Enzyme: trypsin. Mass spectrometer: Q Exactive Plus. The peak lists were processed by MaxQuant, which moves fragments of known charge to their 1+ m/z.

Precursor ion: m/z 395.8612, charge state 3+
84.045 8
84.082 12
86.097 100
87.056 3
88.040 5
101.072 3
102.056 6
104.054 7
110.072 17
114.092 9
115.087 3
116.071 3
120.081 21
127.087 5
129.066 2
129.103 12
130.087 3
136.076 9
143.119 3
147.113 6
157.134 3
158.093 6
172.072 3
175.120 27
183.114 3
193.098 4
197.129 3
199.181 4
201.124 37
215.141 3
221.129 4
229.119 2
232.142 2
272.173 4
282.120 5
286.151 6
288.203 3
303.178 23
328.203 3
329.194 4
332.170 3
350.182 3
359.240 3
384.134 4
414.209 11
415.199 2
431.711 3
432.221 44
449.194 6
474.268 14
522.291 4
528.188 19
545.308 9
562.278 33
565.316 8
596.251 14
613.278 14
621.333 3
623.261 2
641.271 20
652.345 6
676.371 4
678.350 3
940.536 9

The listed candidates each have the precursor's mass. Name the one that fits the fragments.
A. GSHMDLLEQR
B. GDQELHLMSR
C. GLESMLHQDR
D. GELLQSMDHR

Candidate A, GSHMDLLEQR. Series b and y, matched ions: 7 for A, 1 for B, 1 for C and 1 for D.

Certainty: 99%
What each peak is: 84.05 imm E-H2O; 86.10 imm L/I; 88.04 imm D; 101.07 imm Q; 102.06 imm E; 104.05 imm M; 110.07 imm H; 158.09 y1-NH3; 175.12 y1; 201.12 DL-CO internal; 229.12 DL internal; 282.12 b3; 286.15 y2-NH3; 303.18 y2; 384.13 HMD internal; 414.21 y3-H2O; 415.20 y3-NH3; 432.22 y3; 528.19 b5; 545.31 y4; 613.28 a6; 623.26 b6-H2O; 641.27 b6